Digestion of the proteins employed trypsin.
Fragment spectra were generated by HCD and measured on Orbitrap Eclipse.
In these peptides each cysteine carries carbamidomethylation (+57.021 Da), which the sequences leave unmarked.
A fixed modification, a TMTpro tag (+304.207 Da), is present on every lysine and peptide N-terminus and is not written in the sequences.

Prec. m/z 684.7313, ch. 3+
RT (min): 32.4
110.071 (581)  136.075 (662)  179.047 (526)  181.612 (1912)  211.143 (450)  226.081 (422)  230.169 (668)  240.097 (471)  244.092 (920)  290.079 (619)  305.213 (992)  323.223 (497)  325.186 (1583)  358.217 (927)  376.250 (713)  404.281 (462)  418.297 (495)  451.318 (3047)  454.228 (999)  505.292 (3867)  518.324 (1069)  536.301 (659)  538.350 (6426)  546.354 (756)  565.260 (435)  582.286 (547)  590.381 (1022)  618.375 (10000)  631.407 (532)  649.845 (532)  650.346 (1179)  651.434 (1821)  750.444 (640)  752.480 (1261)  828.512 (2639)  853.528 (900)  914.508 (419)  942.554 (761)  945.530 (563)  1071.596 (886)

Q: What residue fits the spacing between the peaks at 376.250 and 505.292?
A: The gap equals 129.042 and corresponds to glutamate (E), which has a residue mass of 129.043.

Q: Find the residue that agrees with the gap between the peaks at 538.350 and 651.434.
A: The step is 113.084; leucine or isoleucine (L/I) has residue mass 113.084 and matches it.

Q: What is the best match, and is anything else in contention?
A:
1. AEIPLNEQTTLSK (very high)

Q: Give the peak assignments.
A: 211.143 -> internal IP | 226.081 -> internal NE-H2O | 244.092 -> internal NE | 305.213 -> intact tag | 325.186 -> internal PLN | 376.250 -> b1 | 451.318 -> y1 | 454.228 -> internal PLNE | 505.292 -> b2 | 538.350 -> y2 | 582.286 -> internal PLNEQ | 590.381 -> a3 | 618.375 -> b3 | 651.434 -> y3 | 752.480 -> y4 | 828.512 -> b5 | 853.528 -> y5 | 942.554 -> b6 | 1071.596 -> b7

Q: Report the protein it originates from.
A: Putative Polycomb group protein ASXL2 (ASXL2, Q76L83), residues 1233 to 1245.

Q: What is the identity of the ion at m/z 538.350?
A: Assignment for m/z 538.350: y2, i.e. the last 2 residues (SK), charge 1+.